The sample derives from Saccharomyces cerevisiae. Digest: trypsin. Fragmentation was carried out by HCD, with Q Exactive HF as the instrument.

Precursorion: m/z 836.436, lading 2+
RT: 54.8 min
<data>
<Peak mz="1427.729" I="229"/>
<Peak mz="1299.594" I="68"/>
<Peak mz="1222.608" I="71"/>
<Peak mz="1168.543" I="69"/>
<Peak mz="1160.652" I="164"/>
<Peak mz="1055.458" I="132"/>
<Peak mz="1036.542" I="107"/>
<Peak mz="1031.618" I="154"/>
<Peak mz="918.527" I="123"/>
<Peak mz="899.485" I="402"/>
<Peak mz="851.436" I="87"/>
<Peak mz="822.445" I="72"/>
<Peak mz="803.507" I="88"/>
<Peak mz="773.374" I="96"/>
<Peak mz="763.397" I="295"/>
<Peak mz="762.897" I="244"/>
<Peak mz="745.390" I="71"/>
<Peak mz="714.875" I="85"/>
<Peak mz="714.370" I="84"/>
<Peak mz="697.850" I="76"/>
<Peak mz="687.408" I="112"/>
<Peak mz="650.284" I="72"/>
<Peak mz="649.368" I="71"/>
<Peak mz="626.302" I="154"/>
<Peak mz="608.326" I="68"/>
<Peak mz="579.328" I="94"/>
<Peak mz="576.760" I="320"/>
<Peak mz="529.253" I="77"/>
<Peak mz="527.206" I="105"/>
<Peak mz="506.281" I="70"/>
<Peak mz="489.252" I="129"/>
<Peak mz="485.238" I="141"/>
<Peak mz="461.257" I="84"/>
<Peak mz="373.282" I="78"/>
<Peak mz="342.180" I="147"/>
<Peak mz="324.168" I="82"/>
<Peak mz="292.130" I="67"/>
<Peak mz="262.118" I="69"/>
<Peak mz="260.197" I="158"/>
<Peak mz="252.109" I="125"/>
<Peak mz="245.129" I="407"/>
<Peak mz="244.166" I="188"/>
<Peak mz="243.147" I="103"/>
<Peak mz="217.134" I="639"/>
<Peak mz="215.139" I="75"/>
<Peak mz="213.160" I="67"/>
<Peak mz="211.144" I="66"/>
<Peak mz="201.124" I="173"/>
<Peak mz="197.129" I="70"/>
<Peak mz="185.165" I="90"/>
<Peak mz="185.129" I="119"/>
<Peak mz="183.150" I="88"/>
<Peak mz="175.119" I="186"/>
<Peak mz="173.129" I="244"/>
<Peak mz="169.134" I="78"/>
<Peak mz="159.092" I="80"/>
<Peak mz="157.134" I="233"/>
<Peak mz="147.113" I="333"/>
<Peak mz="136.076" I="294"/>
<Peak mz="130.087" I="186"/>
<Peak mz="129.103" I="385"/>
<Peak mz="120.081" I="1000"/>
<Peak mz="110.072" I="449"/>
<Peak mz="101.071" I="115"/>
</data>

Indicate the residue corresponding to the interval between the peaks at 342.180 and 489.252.
gap=147.072; residue=phenylalanine (F); residue mass=147.068

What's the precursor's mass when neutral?
1670.857 Da, calculated as (m/z − 1.00728) × 2.

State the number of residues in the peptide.
Its length is 14 residues.

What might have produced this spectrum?
FPPFFHPDAQDLLK
Estimated probability: 0.90

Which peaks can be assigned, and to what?
147.11 (y(1)) | 260.20 (y(2)) | 373.28 (y(3)) | 687.41 (y(6)) | 899.49 (y(8)) | 1036.54 (y(9)) | 1427.73 (y(12)) | 714.37 (y(12)++) | 762.90 (y(13)++) | 245.13 (b(2)) | 342.18 (b(3)) | 489.25 (b(4)) | 773.37 (b(6)) | 1299.59 (b(11)) | 129.10 (y(1)-H2O) | 130.09 (y(1)-NH3) | 324.17 (b(3)-H2O) | 217.13 (a(2)) | 461.26 (a(4)) | 529.25 (internal PFFH) | 101.07 (Q immonium) | 110.07 (H immonium) | 120.08 (F immonium) | 714.88 (y(12)++ M+1) | 763.40 (y(13)++ M+1)